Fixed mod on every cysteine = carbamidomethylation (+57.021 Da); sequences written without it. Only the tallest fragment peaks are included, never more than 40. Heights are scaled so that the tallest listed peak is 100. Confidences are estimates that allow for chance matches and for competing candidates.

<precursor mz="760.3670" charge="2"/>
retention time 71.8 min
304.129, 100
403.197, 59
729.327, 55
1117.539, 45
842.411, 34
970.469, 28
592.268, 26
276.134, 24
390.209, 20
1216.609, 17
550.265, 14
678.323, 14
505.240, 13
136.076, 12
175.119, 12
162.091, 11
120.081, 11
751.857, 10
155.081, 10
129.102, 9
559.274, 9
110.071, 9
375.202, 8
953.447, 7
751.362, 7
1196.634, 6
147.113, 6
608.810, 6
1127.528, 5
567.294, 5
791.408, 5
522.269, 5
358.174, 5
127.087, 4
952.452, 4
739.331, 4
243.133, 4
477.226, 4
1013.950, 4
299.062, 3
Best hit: (+26.02)-YNVFQIHSDSQR
Reliability: very likely, 90%
PTMs: an acetaldehyde adduct on the N-terminus | Calculated mass: 1518.7215 Da | Precursor error: -1.4 ppm | Bond coverage: 9 of 11 | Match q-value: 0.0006 | Species: Mus musculus
Assignments: 110.071 is imm. H; 120.081 is imm. F; 136.076 is imm. Y; 162.091 is a1; 175.119 is y1; 276.134 is a2; 304.129 is b2; 375.202 is a3; 390.209 is y3; 403.197 is b3; 477.226 is y8-NH3++; 505.240 is y4; 522.269 is a4; 550.265 is b4; 559.274 is y9++; 592.268 is y5; 608.810 is y10++; 678.323 is b5; 729.327 is y6; 751.362 is precursor-H2O++; 751.857 is precursor-NH3++; 791.408 is b6; 842.411 is y7; 952.452 is y8-H2O; 953.447 is y8-NH3; 970.469 is y8; 1117.539 is y9; 1216.609 is y10

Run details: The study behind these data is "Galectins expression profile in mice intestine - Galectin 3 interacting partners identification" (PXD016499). The biological material was derived from Mus musculus. Experimental condition: strain: C57BL/6; material: jejunum enterocytes. The digestion used trypsin. Frag. method: HCD.